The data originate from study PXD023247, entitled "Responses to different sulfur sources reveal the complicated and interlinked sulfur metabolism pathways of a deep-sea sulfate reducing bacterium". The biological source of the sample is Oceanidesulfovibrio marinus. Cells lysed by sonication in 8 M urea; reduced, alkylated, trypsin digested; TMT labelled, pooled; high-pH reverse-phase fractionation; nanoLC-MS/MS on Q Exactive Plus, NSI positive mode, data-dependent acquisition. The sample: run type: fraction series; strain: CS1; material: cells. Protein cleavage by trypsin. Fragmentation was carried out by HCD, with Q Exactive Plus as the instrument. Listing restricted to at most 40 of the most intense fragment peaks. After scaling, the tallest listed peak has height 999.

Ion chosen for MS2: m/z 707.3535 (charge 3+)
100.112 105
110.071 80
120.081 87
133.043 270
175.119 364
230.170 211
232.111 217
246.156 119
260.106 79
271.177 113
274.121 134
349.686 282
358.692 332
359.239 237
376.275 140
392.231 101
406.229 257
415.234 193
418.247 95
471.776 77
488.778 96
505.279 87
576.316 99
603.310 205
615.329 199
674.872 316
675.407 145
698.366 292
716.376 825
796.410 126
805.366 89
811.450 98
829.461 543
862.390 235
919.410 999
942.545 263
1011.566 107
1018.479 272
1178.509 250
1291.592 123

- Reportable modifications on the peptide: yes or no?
  Yep: a TMT 6/10/11-plex tag on the N-terminus and carbamidomethylation on C8.

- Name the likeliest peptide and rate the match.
    (tmt)-AEANTIIC(cam)VGGSDEDALR (0.99)

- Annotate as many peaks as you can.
  - imm. C(cam), 133.043
- y1, 175.119
- cleaved tag, 230.170
- int(C(cam)V-CO), 232.111
- int(C(cam)V), 260.106
- y2-NH3, 271.177
- int(IC(cam)), 274.121
- y3, 359.239
- y5, 603.310
- b4, 615.329
- b5-H2O, 698.366
- b5, 716.376
- y7, 805.366
- b6-H2O, 811.450
- b6, 829.461
- y8, 862.390
- y9, 919.410
- b7, 942.545
- y10, 1018.479
- y11, 1178.509
- y12, 1291.592

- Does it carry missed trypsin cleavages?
  None were missed.

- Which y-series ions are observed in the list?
  y1, y3, y5, y7, y8, y9, y10, y11 and y12.